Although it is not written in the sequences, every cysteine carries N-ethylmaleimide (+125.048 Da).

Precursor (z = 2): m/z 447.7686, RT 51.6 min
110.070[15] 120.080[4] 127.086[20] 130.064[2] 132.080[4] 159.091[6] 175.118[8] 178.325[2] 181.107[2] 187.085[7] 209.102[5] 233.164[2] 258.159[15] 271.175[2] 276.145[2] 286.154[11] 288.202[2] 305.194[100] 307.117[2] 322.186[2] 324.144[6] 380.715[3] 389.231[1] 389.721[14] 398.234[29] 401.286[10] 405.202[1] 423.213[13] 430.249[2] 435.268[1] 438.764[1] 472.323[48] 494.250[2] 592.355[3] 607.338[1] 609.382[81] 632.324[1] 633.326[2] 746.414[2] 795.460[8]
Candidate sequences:
- VWHAIIR (99%)
Elemental formula: C43H67N13O8 | Explained intensity: 87% | Backbone bonds with an ion: 6 of 6 | Neutral mass: 893.523 Da | Specificity: one end was not made by the enzyme | Order taken from the database: none
Fragment assignments:
175.118: y1
288.202: y2
401.286: y3
472.323: y4
609.382: y5
305.194: y5++
795.460: y6
398.234: y6++
286.154: b2
423.213: b3
494.250: b4
607.338: b5
271.175: y2-NH3
592.355: y5-NH3
389.721: y6-NH3++
405.202: b3-H2O
258.159: a2
438.764: parent-H2O++
181.107: internal HA-CO
209.102: internal HA
322.186: internal HAI
324.144: internal WH
435.268: internal HAII
110.070: imm(H)
159.091: imm(W)

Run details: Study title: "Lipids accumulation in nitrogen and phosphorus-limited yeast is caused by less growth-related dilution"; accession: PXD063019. The study's record names Yarrowia lipolytica and Rhodotorula toruloides. The sample: strain: IFO0880; material: cells; method: label-free data-dependent acquisition, Orbitrap Fusion Lumos. The digesting enzyme was trypsin. Fragmentation = HCD.